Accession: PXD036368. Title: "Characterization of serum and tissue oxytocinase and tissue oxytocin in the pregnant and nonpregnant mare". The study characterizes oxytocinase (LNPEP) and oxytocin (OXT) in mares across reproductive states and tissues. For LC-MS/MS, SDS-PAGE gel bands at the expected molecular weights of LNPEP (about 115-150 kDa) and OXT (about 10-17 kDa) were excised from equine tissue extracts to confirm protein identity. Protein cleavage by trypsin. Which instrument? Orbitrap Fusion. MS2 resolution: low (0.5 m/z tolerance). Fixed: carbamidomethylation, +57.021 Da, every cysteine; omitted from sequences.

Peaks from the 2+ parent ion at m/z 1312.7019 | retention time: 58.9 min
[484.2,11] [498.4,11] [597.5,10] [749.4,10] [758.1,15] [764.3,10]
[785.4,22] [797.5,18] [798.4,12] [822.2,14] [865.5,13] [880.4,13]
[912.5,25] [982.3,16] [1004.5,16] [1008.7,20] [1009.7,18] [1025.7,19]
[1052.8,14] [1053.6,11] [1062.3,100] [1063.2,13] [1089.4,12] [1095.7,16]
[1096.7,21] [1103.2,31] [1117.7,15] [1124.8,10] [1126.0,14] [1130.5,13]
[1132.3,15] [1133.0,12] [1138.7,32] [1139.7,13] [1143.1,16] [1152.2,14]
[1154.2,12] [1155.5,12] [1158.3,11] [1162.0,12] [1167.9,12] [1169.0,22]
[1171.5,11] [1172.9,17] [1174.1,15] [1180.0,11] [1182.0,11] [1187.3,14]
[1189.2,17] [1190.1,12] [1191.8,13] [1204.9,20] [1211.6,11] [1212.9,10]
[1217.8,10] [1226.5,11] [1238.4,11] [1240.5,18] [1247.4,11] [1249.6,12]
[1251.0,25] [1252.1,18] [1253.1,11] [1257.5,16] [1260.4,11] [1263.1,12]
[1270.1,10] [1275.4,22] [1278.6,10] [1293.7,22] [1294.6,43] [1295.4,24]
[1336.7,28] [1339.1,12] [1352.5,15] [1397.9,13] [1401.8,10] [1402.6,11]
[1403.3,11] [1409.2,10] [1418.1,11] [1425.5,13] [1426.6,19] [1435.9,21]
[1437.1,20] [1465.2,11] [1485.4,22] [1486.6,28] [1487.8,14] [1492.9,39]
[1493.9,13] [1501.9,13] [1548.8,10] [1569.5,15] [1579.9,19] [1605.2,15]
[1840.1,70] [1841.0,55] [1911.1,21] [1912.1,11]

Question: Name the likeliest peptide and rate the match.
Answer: TGGSAQPDAPYSGPSLLIDSLVLLPR - very strong

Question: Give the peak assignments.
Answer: 1062.3 is y(20) 2+, 1840.1 is y(17), 1841.0 is y(17) M+1, 1492.9 is y(14), 1138.7 is y(10), 1486.6 is b(16), 912.5 is y(8), 785.4 is b(9), 1911.1 is y(18), 1435.9 is y(13), 1025.7 is y(9), 1579.9 is y(15), 797.5 is y(7), 1487.8 is b(16) M+1, 1493.9 is y(14) M+1, 1139.7 is y(10) M+1, 798.4 is y(7) M+1, 1912.1 is y(18) M+1, 498.4 is y(4), 1171.5 is b(13)-H2O, 484.2 is b(6)-H2O, 597.5 is y(5)

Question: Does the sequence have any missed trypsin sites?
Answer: No missed sites.

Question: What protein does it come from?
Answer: Laminin subunit beta 2 (LAMB2, F7BK38), residues 736 to 761.

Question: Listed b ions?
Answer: b9 and b16.

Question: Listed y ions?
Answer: y4, y5, y7, y8, y9, y10, y13, y14, y15, y17, y18 and y20.